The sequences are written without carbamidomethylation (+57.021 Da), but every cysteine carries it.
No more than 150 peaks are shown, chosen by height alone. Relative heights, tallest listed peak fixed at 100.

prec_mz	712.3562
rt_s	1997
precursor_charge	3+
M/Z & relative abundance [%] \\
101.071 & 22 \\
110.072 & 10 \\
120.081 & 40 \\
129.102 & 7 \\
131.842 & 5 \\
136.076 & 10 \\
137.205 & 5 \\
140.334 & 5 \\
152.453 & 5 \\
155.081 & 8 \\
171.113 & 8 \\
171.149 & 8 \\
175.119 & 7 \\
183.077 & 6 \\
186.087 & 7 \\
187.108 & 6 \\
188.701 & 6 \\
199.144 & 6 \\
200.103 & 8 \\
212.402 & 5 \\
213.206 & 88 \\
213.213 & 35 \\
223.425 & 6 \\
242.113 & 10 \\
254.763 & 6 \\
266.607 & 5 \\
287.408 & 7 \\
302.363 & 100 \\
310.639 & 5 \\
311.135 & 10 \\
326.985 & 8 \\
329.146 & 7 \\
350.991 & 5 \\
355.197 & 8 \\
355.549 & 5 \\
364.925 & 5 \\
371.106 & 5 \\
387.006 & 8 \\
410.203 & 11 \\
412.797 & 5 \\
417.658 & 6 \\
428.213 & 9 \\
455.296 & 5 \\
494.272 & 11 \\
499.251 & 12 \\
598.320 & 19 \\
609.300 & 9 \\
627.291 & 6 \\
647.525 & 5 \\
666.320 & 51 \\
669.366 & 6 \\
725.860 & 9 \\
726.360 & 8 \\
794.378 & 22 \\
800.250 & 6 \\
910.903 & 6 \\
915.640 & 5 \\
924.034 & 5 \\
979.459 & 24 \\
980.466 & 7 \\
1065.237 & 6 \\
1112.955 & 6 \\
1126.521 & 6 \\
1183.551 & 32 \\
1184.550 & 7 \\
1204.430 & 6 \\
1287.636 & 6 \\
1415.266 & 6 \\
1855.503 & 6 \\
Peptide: EAQVAVSPGIGFGQQGDGYVR (confidence 99%)
PTMs: none | Elemental formula: C93H143N27O31 | Mass error: +1.1 ppm | Share of listed intensity explained: 43% | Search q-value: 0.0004 | Measured neutral mass: 2134.047 Da
Peak identities:
101.071: immonium Q
120.081: immonium F
136.076: immonium Y
175.119: y1
183.077: b2-H2O
242.113: internal-SPG
311.135: b3-H2O
329.146: b3
355.197: internal-AVSP
410.203: b4-H2O
428.213: b4
494.272: y4
499.251: b5
598.320: b6
609.300: y5
666.320: y6
725.860: y14++
726.360: y14++ isotope
794.378: y7
979.459: y9
980.466: y9 isotope
1126.521: y10
1183.551: y11
1184.550: y11 isotope

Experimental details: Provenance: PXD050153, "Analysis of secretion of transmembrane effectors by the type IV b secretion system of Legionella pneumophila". Derived from Legionella pneumophila. Proteins were subjected to digestion with trypsin. The instrument was Q Exactive, and the fragmentation method was HCD.